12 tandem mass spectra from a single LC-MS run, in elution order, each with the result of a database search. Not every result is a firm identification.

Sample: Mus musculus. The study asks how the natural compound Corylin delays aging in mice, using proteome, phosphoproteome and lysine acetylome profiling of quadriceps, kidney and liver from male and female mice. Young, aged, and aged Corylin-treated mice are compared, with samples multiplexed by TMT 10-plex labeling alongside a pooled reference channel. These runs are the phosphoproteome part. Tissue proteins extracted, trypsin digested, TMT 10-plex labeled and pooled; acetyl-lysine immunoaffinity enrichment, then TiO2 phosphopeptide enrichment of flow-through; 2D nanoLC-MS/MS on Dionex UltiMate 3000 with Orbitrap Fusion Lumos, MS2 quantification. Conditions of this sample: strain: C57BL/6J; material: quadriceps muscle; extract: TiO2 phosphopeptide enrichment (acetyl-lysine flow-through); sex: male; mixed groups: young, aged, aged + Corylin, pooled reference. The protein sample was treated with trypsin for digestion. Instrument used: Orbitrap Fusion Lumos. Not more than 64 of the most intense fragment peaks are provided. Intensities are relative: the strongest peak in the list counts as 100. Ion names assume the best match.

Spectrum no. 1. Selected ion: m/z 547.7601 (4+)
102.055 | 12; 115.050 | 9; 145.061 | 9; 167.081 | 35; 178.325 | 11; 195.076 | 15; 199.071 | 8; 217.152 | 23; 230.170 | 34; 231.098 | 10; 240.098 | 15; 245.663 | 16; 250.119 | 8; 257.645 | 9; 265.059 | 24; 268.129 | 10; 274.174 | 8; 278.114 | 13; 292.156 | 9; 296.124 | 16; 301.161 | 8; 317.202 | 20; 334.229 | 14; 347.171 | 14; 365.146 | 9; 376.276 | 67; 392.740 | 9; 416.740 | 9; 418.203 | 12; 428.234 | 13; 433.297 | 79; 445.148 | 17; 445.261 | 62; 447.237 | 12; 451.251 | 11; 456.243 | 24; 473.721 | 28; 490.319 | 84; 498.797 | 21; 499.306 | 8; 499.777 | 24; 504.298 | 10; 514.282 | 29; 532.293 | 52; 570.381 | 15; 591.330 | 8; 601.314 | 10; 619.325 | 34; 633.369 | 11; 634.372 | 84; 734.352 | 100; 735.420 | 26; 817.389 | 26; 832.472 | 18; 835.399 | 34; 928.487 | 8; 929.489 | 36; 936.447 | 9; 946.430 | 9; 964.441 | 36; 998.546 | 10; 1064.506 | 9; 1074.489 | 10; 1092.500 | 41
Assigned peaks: 376.276: y1+ | 433.297: y2+ | 217.152: y2++ | 490.319: y3+ | 245.663: y3++ | 274.174: y4++ | 634.372: y5+ | 735.420: y6+ | 832.472: y7+ | 416.740: y7++ | 317.202: b1+ | 445.261: b2+ | 532.293: b3+ | 619.325: b4+ | 734.352: b5+ | 835.399: b6+ | 964.441: b7+ | 1092.500: b8+ | 451.251: y8-H3PO4++ | 998.546: y9-H3PO4+ | 499.777: y9-H3PO4++ | 428.234: b2-NH3+ | 514.282: b3-H2O+ | 601.314: b4-H2O+ | 817.389: b6-H2O+ | 946.430: b7-H2O+ | 1074.489: b8-H2O+ | 504.298: a3+ | 591.330: a4+ | 936.447: a7+ | 1064.506: a8+ | 115.050: int GG | 145.061: int SG | 231.098: int TE | 265.059: int PS(ph) | 102.055: immonium E | 230.170: intact tag
Peptide: (tmt)-SQSSDTEQPS(ph)PTSGGGK(tmt) - 99%

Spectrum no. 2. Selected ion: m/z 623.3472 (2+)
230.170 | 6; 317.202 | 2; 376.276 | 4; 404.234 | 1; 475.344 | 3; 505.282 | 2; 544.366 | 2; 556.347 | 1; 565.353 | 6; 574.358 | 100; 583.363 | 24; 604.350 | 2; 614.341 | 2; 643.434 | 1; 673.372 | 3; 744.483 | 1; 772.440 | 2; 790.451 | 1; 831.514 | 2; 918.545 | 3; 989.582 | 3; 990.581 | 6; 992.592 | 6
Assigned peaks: 376.276: y1+ | 475.344: y2+ | 317.202: b1+ | 404.234: b2+ | 505.282: b3+ | 604.350: b4+ | 544.366: y3-H3PO4+ | 643.434: y4-H3PO4+ | 744.483: y5-H3PO4+ | 831.514: y6-H3PO4+ | 673.372: b5-H3PO4+ | 772.440: b6-H3PO4+ | 574.358: precursor-H3PO4++ | 614.341: precursor-H2O++ | 230.170: intact tag
Peptide: (tmt)-SSTVS(ph)VK(tmt) - 99%

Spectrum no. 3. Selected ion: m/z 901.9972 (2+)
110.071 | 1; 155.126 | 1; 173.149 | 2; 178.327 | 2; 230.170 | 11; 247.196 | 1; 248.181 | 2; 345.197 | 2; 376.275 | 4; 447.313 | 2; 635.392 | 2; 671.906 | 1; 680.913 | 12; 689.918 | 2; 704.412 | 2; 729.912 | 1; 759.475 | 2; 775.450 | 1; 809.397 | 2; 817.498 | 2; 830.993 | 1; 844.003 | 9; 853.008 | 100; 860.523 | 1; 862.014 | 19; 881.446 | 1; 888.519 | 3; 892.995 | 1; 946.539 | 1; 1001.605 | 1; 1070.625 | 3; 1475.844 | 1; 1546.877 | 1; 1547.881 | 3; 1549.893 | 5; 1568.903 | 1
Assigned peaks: 376.275: y1+ | 447.313: y2+ | 635.392: y4+ | 345.197: b1+ | 759.475: b3+ | 888.519: b4+ | 1001.605: b5+ | 704.412: y5-H3PO4+ | 817.498: y6-H3PO4+ | 946.539: y7-H3PO4+ | 680.913: y9-H3PO4++ | 1070.625: b6-H3PO4+ | 860.523: a4+ | 853.008: precursor-H3PO4++ | 892.995: precursor-H2O++ | 230.170: intact tag
Peptide: (tmt)-DGK(tmt)EIS(ph)TSAK(tmt) - 98%

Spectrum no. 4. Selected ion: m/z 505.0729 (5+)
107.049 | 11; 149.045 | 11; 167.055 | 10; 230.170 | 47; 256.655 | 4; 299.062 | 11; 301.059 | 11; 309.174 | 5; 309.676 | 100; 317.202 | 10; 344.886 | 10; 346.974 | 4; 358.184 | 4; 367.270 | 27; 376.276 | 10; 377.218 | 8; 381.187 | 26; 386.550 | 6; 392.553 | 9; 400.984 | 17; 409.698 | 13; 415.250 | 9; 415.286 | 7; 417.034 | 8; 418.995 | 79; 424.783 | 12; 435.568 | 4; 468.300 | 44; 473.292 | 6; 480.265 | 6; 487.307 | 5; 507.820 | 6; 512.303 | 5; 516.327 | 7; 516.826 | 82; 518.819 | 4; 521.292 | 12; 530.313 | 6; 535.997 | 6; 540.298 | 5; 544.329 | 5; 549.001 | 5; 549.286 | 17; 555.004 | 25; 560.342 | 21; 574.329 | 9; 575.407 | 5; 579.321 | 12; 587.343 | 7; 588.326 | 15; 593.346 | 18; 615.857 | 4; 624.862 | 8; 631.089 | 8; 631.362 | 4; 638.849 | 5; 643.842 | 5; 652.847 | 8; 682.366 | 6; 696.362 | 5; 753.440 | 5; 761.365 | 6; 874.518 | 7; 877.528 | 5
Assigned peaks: 376.276: y1+ | 367.270: y2++ | 424.783: y3++ | 468.300: y4++ | 516.826: y5++ | 344.886: y5+++ | 560.342: y6++ | 624.862: y7++ | 535.997: y8+++ | 555.004: y9+++ | 593.346: y10+++ | 317.202: b1+ | 480.265: b2+ | 507.820: y5-H2O++ | 615.857: y7-H2O++ | 549.286: b3-H3PO4+ | 761.365: b5-H3PO4+ | 588.326: b7-H3PO4++ | 652.847: b8-H3PO4++ | 696.362: b9-H3PO4++ | 631.089: precursor++++ | 530.313: int DGK(tmt) | 544.329: int GK(tmt)E | 631.362: int GK(tmt)ES | 230.170: intact tag
Peptide: (tmt)-SYS(ph)PDGK(tmt)ESPSDK(tmt)K(tmt) - 99%

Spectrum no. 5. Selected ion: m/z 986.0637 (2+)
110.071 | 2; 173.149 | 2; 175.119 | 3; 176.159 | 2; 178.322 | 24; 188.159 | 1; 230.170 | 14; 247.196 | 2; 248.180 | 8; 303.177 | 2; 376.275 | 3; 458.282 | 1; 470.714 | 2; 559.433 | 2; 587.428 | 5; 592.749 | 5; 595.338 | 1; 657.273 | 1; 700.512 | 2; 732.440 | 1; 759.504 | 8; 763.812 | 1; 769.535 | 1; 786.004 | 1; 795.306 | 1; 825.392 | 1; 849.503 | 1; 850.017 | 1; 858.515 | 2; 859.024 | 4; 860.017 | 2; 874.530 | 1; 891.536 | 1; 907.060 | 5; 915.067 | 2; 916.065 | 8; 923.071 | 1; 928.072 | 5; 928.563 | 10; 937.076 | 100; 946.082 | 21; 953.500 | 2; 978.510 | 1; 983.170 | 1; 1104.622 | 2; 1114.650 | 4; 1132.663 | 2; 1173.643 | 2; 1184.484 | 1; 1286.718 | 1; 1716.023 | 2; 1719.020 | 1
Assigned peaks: 175.119: y1+ | 759.504: y4+ | 874.530: y5+ | 1104.622: y7+ | 587.428: b1+ | 700.512: b2+ | 1173.643: y8-H3PO4+ | 1286.718: y9-H3PO4+ | 769.535: b3-H3PO4+ | 849.503: b3-H2O+ | 1114.650: b6-H3PO4+ | 850.017: b9-H3PO4++ | 559.433: a1+ | 937.076: precursor-H3PO4++ | 230.170: intact tag
Peptide: (tmt)-K(tmt)IS(ph)TEDINK(tmt)R - 98%

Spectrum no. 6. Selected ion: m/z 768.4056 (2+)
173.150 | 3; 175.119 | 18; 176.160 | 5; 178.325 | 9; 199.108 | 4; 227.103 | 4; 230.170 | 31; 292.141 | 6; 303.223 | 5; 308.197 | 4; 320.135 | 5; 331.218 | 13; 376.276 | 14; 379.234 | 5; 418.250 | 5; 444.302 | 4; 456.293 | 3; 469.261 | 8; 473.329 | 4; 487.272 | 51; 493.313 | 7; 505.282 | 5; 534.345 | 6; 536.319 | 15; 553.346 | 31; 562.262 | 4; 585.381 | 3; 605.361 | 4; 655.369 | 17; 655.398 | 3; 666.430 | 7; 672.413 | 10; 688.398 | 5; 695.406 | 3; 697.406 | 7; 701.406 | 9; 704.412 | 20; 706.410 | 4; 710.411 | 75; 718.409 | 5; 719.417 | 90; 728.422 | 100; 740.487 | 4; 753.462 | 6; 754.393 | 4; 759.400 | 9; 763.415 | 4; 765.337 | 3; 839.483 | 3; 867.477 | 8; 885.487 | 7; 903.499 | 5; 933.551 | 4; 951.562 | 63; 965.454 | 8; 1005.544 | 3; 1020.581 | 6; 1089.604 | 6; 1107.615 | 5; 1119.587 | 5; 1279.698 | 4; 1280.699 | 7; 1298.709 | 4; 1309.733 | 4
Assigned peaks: 175.119: y1+ | 456.293: y4+ | 553.346: y5+ | 666.430: y6+ | 753.462: y7+ | 951.562: y9+ | 331.218: b1+ | 418.250: b2+ | 536.319: y5-NH3+ | 933.551: y9-H2O+ | 1020.581: y10-H3PO4+ | 1107.615: y11-H3PO4+ | 487.272: b3-H3PO4+ | 765.337: b5-H2O+ | 885.487: b7-H3PO4+ | 965.454: b7-H2O+ | 303.223: a1+ | 719.417: precursor-H3PO4++ | 759.400: precursor-H2O++ | 199.108: int PT | 308.197: int LPP | 379.234: int PPLA | 230.170: intact tag
Peptide: (tmt)-TSS(ph)PTSLPPLAR - 98%

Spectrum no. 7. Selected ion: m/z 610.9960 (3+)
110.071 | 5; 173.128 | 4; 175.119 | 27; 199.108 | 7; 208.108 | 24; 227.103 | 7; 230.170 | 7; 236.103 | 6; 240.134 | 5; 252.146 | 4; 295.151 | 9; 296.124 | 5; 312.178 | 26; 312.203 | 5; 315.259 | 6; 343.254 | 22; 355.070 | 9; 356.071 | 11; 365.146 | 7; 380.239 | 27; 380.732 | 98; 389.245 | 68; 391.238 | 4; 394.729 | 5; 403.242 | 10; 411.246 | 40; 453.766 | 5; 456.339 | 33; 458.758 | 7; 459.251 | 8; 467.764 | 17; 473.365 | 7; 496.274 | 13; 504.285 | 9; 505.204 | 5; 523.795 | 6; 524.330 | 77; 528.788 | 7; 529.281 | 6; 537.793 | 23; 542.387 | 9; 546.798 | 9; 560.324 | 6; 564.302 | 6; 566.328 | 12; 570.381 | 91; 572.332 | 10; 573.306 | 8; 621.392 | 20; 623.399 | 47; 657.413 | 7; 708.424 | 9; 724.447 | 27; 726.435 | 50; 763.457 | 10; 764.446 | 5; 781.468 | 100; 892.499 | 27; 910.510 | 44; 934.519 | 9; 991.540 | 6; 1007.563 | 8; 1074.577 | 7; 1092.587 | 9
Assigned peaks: 175.119: y1+ | 312.178: y2+ | 411.246: y3+ | 524.330: y4+ | 623.399: y5+ | 312.203: y5++ | 724.447: y6+ | 781.468: y7+ | 391.238: y7++ | 910.510: y8+ | 1007.563: y9+ | 504.285: y9++ | 343.254: b1+ | 456.339: b2+ | 570.381: b3+ | 657.413: b4+ | 295.151: y2-NH3+ | 763.457: y7-H2O+ | 764.446: y7-NH3+ | 892.499: y8-H2O+ | 726.435: b5-H3PO4+ | 315.259: a1+ | 542.387: a3+ | 199.108: int PE-CO | 227.103: int PE | 110.071: immonium H | 230.170: intact tag
Peptide: (tmt)-LLNSS(ph)PEGTVLVHR - 98%

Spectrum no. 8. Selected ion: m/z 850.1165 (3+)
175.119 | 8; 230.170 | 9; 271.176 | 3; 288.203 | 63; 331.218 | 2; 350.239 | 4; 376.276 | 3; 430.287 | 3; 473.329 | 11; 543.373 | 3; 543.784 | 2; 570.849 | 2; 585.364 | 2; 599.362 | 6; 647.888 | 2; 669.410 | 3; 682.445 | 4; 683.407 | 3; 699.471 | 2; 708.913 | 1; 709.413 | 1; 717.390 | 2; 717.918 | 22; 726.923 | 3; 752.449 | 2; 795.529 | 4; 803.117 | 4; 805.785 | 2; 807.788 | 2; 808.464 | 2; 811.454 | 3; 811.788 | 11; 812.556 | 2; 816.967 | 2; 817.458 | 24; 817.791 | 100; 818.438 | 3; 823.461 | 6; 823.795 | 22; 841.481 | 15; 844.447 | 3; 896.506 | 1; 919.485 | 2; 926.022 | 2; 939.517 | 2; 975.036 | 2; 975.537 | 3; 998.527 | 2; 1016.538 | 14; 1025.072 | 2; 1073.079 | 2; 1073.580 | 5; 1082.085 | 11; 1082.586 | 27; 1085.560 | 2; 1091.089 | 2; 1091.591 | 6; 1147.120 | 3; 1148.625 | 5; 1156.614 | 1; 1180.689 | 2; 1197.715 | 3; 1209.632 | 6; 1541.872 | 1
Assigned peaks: 175.119: y1+ | 288.203: y2+ | 717.390: y7+ | 818.438: y8+ | 919.485: y9+ | 1016.538: y10+ | 331.218: b1+ | 430.287: b2+ | 543.373: b3+ | 699.471: b4+ | 350.239: b4++ | 812.556: b5+ | 570.849: b9++ | 1197.715: b10+ | 599.362: b10++ | 647.888: b11++ | 683.407: b12++ | 271.176: y2-NH3+ | 998.527: y10-H2O+ | 1085.560: y11-H3PO4+ | 682.445: b4-NH3+ | 795.529: b5-NH3+ | 1180.689: b10-NH3+ | 717.918: b13-H3PO4++ | 816.967: b15-H3PO4++ | 939.517: b18-H3PO4++ | 975.036: b19-H3PO4++ | 1082.085: b21-H3PO4++ | 817.458: precursor-H3PO4+++ | 844.447: precursor-NH3+++ | 230.170: intact tag | 975.537: b19-H3PO4++ iso1 | 1082.586: b21-H3PO4++ iso1
Peptide: (tmt)-TVIRLPSGSGPAS(ph)PTTGSAVDIR - 99%

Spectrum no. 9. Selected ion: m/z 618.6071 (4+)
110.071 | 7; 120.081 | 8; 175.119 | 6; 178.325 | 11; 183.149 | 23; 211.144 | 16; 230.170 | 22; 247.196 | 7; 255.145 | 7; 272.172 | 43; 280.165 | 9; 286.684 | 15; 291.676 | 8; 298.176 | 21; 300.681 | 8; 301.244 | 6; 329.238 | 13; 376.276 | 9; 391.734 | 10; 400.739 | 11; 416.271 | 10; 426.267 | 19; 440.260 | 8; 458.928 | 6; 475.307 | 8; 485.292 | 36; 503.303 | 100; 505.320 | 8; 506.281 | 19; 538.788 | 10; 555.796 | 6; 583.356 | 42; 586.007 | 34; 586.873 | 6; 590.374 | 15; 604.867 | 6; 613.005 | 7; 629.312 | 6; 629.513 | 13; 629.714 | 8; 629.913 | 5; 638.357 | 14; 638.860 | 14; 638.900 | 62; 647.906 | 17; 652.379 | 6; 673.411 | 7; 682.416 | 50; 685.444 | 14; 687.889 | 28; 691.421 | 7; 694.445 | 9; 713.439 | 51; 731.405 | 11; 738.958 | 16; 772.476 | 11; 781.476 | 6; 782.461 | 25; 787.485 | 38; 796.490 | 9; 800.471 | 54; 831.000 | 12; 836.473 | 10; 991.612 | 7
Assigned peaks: 175.119: y1+ | 272.172: y2+ | 583.356: y5+ | 687.889: y10++ | 458.928: y10+++ | 731.405: y11++ | 836.473: y13++ | 329.238: b1+ | 416.271: b2+ | 503.303: b3+ | 713.439: b5+ | 800.471: b6+ | 255.145: y2-NH3+ | 652.379: y6-H3PO4+ | 505.320: y7-H3PO4++ | 590.374: y9-H3PO4++ | 638.900: y10-H3PO4++ | 682.416: y11-H3PO4++ | 738.958: y12-H3PO4++ | 787.485: y13-H3PO4++ | 831.000: y14-H3PO4++ | 485.292: b3-H2O+ | 782.461: b6-H2O+ | 301.244: a1+ | 475.307: a3+ | 685.444: a5+ | 772.476: a6+ | 183.149: int PL-CO | 211.144: int PL | 280.165: int SPL-H2O | 298.176: int SPL | 230.170: intact tag
Peptide: (tmt)-VSSPLSPLSPGIK(tmt)S(ph)PTIPR - 99%

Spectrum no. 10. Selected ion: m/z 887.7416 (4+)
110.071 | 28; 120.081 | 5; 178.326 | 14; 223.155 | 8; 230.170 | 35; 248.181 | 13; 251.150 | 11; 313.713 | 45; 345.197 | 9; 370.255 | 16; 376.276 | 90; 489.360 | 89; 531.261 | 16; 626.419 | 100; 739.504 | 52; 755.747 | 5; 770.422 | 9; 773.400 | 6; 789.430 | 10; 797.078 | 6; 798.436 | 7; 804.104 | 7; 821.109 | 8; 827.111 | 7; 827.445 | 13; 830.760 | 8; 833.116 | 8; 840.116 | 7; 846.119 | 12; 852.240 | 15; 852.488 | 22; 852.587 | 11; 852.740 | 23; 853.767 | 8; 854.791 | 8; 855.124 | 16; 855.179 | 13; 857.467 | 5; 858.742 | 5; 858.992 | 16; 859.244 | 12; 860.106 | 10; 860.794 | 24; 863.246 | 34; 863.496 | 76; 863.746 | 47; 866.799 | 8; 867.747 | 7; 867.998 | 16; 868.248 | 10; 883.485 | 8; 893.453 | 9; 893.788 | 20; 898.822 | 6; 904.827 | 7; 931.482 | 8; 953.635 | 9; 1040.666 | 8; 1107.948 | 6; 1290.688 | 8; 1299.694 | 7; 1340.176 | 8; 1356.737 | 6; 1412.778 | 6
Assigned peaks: 376.276: y1+ | 489.360: y2+ | 626.419: y3+ | 313.713: y3++ | 739.504: y4+ | 370.255: y4++ | 852.587: y5+ | 953.635: y6+ | 1040.666: y7+ | 345.197: b1+ | 531.261: b3+ | 1299.694: b20-H3PO4++ | 1340.176: b20-NH3++ | 1412.778: b22-H3PO4++ | 863.246: precursor-H3PO4++++ | 883.485: precursor-NH3++++ | 223.155: int LH-CO | 251.150: int LH | 110.071: immonium H | 230.170: intact tag | 863.496: precursor-H3PO4++++ iso1 | 863.746: precursor-H3PO4++++ iso2
Peptide: (tmt)-DGEPLK(tmt)QTT(ph)RVNVEETATSTILHIK(tmt) - 30% / (tmt)-DGEPLK(tmt)QT(ph)TRVNVEETATSTILHIK(tmt) - 25% / (tmt)-DGEPLK(tmt)QTTRVNVEET(ph)ATSTILHIK(tmt) - 15% / (tmt)-DGEPLK(tmt)QTTRVNVEETAT(ph)STILHIK(tmt) - 15% / none of these - 15%
The doubt is over which residue is modified.

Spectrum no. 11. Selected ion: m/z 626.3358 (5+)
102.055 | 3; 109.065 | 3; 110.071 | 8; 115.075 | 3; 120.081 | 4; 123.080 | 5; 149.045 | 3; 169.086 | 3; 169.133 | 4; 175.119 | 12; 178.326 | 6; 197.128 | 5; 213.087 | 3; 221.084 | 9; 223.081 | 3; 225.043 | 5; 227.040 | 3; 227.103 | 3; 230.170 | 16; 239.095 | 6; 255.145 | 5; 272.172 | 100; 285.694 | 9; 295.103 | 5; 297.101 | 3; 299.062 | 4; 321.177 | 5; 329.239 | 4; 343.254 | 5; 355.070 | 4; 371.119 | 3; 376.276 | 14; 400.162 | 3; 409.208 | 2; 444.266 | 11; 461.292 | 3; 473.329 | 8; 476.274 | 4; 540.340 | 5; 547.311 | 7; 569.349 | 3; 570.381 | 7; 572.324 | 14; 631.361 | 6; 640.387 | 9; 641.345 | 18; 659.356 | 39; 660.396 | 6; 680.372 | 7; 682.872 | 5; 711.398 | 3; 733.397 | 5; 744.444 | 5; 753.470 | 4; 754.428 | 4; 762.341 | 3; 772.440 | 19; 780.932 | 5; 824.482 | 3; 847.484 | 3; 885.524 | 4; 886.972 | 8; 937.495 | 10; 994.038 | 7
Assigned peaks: 175.119: y1+ | 272.172: y2+ | 680.372: y6+ | 329.239: b1+ | 444.266: b2+ | 572.324: b3+ | 659.356: b4+ | 772.440: b5+ | 885.524: b6+ | 255.145: y2-NH3+ | 994.038: y16-H3PO4++ | 641.345: b4-H2O+ | 754.428: b5-H2O+ | 631.361: a4+ | 744.444: a5+ | 169.133: int PV-CO | 197.128: int PV | 213.087: int DP | 409.208: int DPVP | 102.055: immonium E | 110.071: immonium H | 230.170: intact tag
Peptide: (tmt)-VDQSILTGESVSVIK(tmt)HT(ph)DPVPDPR - 40% / (tmt)-VDQSILTGES(ph)VSVIK(tmt)HTDPVPDPR - 25% / (tmt)-VDQSILTGESVS(ph)VIK(tmt)HTDPVPDPR - 20% / (tmt)-VDQSILT(ph)GESVSVIK(tmt)HTDPVPDPR - 5%
The doubt is over which residue is modified.

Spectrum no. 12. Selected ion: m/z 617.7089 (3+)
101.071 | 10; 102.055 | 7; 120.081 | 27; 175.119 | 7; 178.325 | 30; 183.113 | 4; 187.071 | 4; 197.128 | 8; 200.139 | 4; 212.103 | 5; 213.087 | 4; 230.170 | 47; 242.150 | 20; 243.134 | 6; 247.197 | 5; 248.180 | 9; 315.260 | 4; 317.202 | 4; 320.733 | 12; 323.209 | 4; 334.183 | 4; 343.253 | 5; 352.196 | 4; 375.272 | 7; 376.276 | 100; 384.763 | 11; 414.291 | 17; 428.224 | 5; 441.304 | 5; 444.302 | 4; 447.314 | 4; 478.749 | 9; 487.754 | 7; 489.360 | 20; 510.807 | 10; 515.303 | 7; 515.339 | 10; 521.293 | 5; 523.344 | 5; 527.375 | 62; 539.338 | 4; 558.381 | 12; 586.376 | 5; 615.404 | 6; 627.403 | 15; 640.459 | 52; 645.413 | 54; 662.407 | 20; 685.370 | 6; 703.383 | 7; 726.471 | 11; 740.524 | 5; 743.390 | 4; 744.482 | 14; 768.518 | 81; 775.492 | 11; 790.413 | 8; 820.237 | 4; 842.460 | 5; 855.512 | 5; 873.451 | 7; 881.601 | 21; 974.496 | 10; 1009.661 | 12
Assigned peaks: 376.276: y1+ | 489.360: y2+ | 743.390: y4+ | 842.460: y5+ | 343.253: b1+ | 414.291: b2+ | 527.375: b3+ | 640.459: b4+ | 768.518: b5+ | 881.601: b6+ | 1009.661: b7+ | 558.381: y3-H3PO4+ | 645.413: y4-H3PO4+ | 323.209: y4-H3PO4++ | 744.482: y5-H3PO4+ | 315.260: a1+ | 740.524: a5+ | 242.150: int IQ | 101.071: immonium Q | 230.170: intact tag
Peptide: (tmt)-LALIQLQVSS(ph)IK(tmt) - 90% / (tmt)-LALIQLQVS(ph)SIK(tmt) - 10%
The doubt is over which residue is modified.